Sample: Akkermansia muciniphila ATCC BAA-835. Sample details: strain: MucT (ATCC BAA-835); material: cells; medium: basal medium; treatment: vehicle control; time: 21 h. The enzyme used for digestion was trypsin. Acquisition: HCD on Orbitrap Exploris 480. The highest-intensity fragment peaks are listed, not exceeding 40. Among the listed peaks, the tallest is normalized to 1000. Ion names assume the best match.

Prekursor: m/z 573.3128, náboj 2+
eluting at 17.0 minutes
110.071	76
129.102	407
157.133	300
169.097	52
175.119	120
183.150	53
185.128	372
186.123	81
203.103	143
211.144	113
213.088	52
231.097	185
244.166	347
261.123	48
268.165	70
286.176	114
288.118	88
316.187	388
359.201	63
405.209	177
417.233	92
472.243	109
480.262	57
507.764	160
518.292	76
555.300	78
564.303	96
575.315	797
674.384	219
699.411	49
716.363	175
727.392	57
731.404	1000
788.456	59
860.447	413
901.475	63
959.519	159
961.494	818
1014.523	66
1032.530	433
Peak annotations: 175.119 y1 +R | 405.209 y3 +TE | 518.292 y4 +I | 575.315 y5 +G | 674.384 y6 +V | 731.404 y7 +G | 860.447 y8 +E | 961.494 y9 +T | 1032.530 y10 +A | 185.128 b2 +IA | 286.176 b3 +T | 472.243 b5 +EG | 1014.523 y10-18 | 507.764 y10-18(2+) | 268.165 b3-18 | 157.133 a2 | 564.303 prec-18(2+) | 203.103 internal TE-28 | 213.088 internal TE-18 | 231.097 internal TE | 288.118 internal TEG
Interpretation: IATEGVGITER
Assignment confidence: near certain, 99%
Also possible: none
Formula: C48H84N14O18
Precursor mass error: +2.0 ppm
Explained intensity: 71%
Cleavages seen: 9 of 10
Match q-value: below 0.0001
From protein: ATP phosphoribosyltransferase (hisG, B2UR48)
Position in protein: 120-130
Organism: Akkermansia muciniphila
Measured neutral mass: 1144.611 Da